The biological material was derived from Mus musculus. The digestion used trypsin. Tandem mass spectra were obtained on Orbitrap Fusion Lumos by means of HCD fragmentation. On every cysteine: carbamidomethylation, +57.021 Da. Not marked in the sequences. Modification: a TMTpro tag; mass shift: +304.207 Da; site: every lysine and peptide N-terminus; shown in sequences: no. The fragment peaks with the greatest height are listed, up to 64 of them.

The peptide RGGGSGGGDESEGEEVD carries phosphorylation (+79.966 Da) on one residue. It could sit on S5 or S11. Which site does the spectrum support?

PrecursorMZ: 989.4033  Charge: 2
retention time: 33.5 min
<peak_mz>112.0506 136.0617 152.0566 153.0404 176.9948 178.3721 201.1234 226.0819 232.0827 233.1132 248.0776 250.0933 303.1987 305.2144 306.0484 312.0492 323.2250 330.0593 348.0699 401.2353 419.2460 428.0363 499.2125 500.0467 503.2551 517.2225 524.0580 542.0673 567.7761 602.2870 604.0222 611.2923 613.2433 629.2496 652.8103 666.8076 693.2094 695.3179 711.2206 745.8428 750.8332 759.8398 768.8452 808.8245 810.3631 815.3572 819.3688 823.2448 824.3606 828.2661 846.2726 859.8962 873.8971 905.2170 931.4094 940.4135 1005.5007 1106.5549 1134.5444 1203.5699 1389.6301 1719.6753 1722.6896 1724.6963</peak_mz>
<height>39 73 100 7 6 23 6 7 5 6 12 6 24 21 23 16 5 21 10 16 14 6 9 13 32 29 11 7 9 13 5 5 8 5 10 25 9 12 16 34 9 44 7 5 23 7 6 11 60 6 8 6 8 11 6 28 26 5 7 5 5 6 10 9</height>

RGGGSGGGDES(+79.97)EGEEVD, with S11 as the site. Checked against b9++ at 503.2551, b10++ at 567.7761 and b9+ at 1005.5007: S11 fits, no fit for S5.

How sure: near certain, 99%
Ions assigned: y2+ at 233.11; cleaved tag at 305.21; b9++ at 503.26; b10++ at 567.78; b11-H3PO4++ at 602.29; b12-H3PO4++ at 666.81; b13-H3PO4++ at 695.32; b14-H3PO4++ at 759.84; b14++ at 808.82; b15-H3PO4++ at 824.36; b16-H3PO4++ at 873.90; parent-H3PO4++ at 940.41; b9+ at 1005.50; a10+ at 1106.55; b10+ at 1134.54; b11-H3PO4+ at 1203.57; b13-H3PO4+ at 1389.63